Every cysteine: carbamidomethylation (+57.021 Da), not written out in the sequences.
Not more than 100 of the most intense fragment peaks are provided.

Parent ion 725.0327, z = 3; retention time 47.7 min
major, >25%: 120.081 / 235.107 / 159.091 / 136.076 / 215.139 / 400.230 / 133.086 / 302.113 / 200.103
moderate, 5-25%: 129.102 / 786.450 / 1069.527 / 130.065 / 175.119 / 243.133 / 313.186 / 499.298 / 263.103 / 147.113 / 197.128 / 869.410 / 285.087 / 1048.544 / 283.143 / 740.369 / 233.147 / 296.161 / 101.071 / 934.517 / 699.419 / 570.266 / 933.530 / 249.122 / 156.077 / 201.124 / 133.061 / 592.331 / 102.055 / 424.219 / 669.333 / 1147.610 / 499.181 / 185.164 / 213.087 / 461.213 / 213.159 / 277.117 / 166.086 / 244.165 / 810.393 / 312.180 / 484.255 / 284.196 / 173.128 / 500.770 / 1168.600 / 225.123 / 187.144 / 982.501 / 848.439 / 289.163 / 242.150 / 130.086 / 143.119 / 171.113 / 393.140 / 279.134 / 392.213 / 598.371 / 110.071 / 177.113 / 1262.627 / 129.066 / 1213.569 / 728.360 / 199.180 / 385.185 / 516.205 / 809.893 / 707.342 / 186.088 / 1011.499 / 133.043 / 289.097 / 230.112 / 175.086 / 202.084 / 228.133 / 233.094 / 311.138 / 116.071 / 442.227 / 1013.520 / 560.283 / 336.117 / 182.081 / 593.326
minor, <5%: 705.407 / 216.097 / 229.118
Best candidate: EIAQLYGTEVSLEAVEEHR 99%
PTMs: none
Elemental formula: C94H149N25O34
Calculated monoisotopic mass: 2172.0699 Da
Share of listed intensity explained: 27%
Bond coverage: 13 of 18
Neutral mass: 2172.076 Da
Fragment ions: Q immonium (101.071); a1 (102.055); H immonium (110.071); Y immonium (136.076); y1 (175.119); a2 (215.139); b2-18 (225.123); b2 (243.133); y4-17^2+ (277.117); b3-18 (296.161); y2 (312.180); int(IAQ) (313.186); b4-18 (424.219); b4 (442.227); y4 (570.266); y5 (669.333); y13^2+ (728.360); y6 (740.369); y14^2+ (809.893); y14^2+ 13C (810.393); y7 (869.410); y8 (982.501); y18-18^2+ (1013.520); y9 (1069.527); y10 (1168.600)

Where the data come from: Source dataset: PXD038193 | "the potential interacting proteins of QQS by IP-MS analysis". Species sampled: Arabidopsis thaliana. Conditions of this sample: material: anthers; time: flower stage 12-15; genotype: wild type; extract: anti-FLAG immunoprecipitation. Enzymatic digestion was performed using trypsin. Fragmentation by HCD; spectra measured on LTQ.